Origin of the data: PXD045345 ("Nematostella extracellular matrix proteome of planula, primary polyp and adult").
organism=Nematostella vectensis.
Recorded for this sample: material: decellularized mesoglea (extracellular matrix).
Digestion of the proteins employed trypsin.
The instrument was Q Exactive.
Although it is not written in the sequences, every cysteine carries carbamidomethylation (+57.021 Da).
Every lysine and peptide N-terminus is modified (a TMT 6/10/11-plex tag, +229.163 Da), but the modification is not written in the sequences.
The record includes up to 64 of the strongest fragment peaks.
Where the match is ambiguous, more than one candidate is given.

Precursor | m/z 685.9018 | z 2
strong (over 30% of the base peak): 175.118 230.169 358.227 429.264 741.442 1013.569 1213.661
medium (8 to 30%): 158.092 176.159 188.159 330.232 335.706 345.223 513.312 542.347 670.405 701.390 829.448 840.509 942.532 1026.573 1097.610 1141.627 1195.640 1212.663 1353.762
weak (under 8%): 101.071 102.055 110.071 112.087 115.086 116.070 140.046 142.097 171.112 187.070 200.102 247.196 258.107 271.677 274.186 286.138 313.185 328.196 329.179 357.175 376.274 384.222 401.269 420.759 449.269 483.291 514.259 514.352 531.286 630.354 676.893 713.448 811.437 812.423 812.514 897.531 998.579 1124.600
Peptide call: QAIQAVGEAVR
Reliability: 0.99
Alternatives: none in contention
Modifications: only the fixed ones
Formula: C56[13C]4H104N17[15N]O18
Calculated mass: 1369.7881 Da
Precursor error: +0.7 ppm
Explained intensity: 69%
Cleavages seen: 10 of 10
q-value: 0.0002
Source protein: Uncharacterized protein (NEMVEDRAFT_v1g18368, A7SPP3)
Protein's organism: Nematostella vectensis
Neutral mass: 1369.789 Da
Peak assignments: {"101.071": "Imm-Q", "102.055": "Imm-E", "112.087": "Imm-R-NH3", "158.092": "y1-NH3", "171.112": "int AV", "175.118": "y1", "187.070": "int GE", "200.102": "int QA", "230.169": "intact tag", "258.107": "int GEA", "274.186": "y2", "286.138": "int VGE", "313.185": "int AIQ", "328.196": "y3-NH3", "330.232": "a1", "345.223": "y3", "357.175": "int AVGE", "358.227": "b1", "384.222": "int AIQA", "401.269": "a2", "429.264": "b2", "514.259": "y5-NH3", "514.352": "a3", "531.286": "y5", "542.347": "b3", "630.354": "y6", "670.405": "b4", "676.893": "precursor-H2O^2", "701.390": "y7", "713.448": "a5", "741.442": "b5", "811.437": "y8-H2O", "812.423": "y8-NH3", "812.514": "a6", "829.448": "y8", "840.509": "b6", "897.531": "b7", "942.532": "y9", "998.579": "a8", "1013.569": "y10", "1026.573": "b8", "1097.610": "b9"}